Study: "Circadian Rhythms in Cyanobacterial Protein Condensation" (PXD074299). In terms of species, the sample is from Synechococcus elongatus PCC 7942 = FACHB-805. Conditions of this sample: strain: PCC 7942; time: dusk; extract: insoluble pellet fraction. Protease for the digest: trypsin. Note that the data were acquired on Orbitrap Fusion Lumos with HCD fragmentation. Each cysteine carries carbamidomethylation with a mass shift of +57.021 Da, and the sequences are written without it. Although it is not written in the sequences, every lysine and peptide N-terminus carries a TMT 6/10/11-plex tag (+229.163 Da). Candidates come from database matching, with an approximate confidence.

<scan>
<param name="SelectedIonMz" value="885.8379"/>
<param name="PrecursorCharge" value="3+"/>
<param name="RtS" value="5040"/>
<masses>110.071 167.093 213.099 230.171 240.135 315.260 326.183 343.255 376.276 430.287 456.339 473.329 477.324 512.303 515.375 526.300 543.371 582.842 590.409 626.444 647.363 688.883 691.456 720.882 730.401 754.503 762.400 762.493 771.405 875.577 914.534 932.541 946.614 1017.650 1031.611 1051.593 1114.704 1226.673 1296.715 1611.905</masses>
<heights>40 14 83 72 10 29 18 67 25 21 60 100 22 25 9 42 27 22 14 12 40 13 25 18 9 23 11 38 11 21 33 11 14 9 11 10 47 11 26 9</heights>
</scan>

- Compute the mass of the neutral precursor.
  2654.492 Da, obtained as 3 × (m/z − 1.00728).

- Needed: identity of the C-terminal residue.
  K = lysine.

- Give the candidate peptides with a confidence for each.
  ILGLQCHLEM[Oxidation]TPAAIATLTK 99%

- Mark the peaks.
  m/z 230.171: cleaved tag
m/z 343.255: b(1)
m/z 456.339: b(2)
m/z 1114.704: y(9)
m/z 526.300: b(7)++
m/z 110.071: imm. H
m/z 647.363: b(9)++
m/z 762.493: y(5)
m/z 914.534: b(6)
m/z 315.260: a(1)
m/z 376.276: y(1)
m/z 691.456: y(4)
m/z 754.503: b(5)
m/z 582.842: b(8)++
m/z 477.324: y(2)
m/z 875.577: y(6)
m/z 720.882: b(10)++
m/z 590.409: y(3)
m/z 946.614: y(7)
m/z 626.444: b(4)
m/z 762.400: b(11)-H2O++
m/z 771.405: b(11)++
m/z 240.135: internal PAA
m/z 1051.593: b(7)
m/z 1017.650: y(8)